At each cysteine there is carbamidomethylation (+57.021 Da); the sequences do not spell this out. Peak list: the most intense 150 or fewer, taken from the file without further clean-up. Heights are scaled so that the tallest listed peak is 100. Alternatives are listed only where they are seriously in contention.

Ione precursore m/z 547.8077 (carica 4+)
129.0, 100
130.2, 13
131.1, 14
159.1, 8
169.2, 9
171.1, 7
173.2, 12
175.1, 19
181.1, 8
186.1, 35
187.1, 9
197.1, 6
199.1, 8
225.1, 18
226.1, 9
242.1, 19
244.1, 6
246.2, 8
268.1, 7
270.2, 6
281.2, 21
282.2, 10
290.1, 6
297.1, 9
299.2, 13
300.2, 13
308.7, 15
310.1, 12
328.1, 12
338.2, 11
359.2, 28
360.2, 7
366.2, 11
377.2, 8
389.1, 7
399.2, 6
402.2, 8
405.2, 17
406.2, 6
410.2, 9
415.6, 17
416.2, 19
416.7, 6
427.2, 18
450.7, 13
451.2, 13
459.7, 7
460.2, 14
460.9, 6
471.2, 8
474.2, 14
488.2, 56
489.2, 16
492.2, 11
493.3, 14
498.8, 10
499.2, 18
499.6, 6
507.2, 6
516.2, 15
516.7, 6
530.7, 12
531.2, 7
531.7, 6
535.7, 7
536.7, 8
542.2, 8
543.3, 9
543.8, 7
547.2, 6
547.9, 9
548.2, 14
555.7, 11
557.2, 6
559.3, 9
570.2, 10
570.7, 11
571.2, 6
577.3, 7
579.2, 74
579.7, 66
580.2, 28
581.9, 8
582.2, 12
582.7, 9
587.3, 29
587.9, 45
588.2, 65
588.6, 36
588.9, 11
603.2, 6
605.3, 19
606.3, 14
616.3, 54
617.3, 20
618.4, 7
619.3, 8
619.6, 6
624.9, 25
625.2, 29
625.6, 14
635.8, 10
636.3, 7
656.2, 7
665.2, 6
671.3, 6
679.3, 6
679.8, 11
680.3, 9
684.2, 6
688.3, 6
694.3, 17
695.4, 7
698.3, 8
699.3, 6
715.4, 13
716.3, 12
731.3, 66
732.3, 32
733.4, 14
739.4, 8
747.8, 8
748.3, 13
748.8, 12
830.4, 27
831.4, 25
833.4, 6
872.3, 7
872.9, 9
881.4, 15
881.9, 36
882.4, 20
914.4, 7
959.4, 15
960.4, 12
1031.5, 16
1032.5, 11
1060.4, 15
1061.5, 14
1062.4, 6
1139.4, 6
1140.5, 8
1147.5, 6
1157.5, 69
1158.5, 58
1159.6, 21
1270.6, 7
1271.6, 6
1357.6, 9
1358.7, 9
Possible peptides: {"GKLQPGLHSIPTEVDKEIAR": 0.99}
Chemical formula: C96H162N28O30; Calculated mass: 2187.2012 Da; Error: +0.2 ppm; Cleavages seen: 16 of 19; From protein: Adenosylhomocysteinase (ahcY, Q111K6); Residues: 378-397; Taxon: Trichodesmium erythraeum; Residues the ladder does not order: G1-K2, P5-L7
Annotated peaks: y1 = 175.1 | b2 = 186.1 | y2 = 246.2 | b3-H2O = 281.2 | b3 = 299.2 | y5 2+ = 308.7 | y3 = 359.2 | y3 13C = 360.2 | y6 2+ = 366.2 | a4 = 399.2 | b4-NH3 = 410.2 | b8 2+ or y7 2+ = 416.2 | b4 = 427.2 | b9 2+ = 459.7 | y4 = 488.2 | y4 13C = 489.2 | b10 2+ = 516.2 | p-H2O 4+ = 543.3 | b11-H2O 2+ or y15 3+ = 555.7 | y10 2+ = 579.2 | y16 3+ = 588.2 | y5 = 616.3 | y5 13C = 617.3 | y11 2+ = 635.8 | y12 2+ = 679.3 | b13 2+ = 680.3 | b7 = 694.3 | b7 13C = 695.4 | y6 = 731.3 | y6 13C = 732.3 | y13 2+ = 748.3 | y7 = 830.4 | y16 2+ = 881.9 | y8 = 959.4 | y8 13C = 960.4 | b10 = 1031.5 | b10 13C = 1032.5 | y9 = 1060.4 | y10-NH3 = 1140.5 | y10 = 1157.5 | y10 13C = 1158.5 | y11 = 1270.6 | y11 13C = 1271.6 | y12 = 1357.6

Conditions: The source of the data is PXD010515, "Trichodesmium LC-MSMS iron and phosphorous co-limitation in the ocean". The material is from Trichodesmium erythraeum IMS101. Sample details: strain: IMS101. Proteins were cut into peptides with trypsin. Spectrometer: Orbitrap Fusion. Fragment tolerance: 0.5 m/z.